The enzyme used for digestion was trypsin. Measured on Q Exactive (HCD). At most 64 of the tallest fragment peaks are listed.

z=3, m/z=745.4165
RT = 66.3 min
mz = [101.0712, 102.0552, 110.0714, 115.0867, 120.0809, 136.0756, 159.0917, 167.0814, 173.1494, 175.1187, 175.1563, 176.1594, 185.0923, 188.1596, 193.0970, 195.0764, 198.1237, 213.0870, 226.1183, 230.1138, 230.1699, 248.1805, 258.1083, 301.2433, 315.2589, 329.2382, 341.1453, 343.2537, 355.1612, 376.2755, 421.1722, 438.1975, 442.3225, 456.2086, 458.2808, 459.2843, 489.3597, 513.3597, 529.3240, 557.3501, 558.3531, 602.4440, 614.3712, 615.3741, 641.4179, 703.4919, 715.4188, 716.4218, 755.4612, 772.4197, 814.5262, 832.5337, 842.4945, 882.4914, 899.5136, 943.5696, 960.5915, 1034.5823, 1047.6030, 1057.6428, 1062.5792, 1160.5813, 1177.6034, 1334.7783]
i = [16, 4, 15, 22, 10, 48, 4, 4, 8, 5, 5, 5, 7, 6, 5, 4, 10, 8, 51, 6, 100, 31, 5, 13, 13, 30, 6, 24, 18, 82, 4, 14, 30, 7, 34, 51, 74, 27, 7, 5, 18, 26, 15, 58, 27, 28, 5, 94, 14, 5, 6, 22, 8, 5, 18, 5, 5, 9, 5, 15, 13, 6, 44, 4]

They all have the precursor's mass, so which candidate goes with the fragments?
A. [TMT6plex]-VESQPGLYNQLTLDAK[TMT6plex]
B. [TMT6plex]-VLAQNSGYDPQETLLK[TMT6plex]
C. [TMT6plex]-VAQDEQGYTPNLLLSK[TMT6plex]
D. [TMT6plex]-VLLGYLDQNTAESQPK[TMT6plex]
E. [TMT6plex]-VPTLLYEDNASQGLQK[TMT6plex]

Final answer: B, [TMT6plex]-VLAQNSGYDPQETLLK[TMT6plex]. Matches among the b and y ions: 3 for A, 17 for B, 3 for C, 3 for D and 2 for E.

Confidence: 99%
Peaks accounted for:
101.0712: Imm-Q
102.0552: Imm-E
136.0756: Imm-Y
185.0923: int(DP-CO)
198.1237: int(PQ-CO)
213.0870: int(DP)
226.1183: int(PQ)
230.1138: int(QE-CO)
230.1699: tag ion
258.1083: int(QE)
301.2433: a1
329.2382: b1
341.1453: int(DPQ)
355.1612: int(PQE)
376.2755: y1
442.3225: b2
456.2086: int(PQET)
489.3597: y2
513.3597: b3
529.3240: y7++
602.4440: y3
641.4179: b4
703.4919: y4
755.4612: b5
814.5262: y5-H2O
832.5337: y5
842.4945: b6
882.4914: b7-NH3
899.5136: b7
943.5696: y6-NH3
960.5915: y6
1034.5823: a8
1057.6428: y7
1062.5792: b8
1160.5813: b9-NH3
1177.6034: b9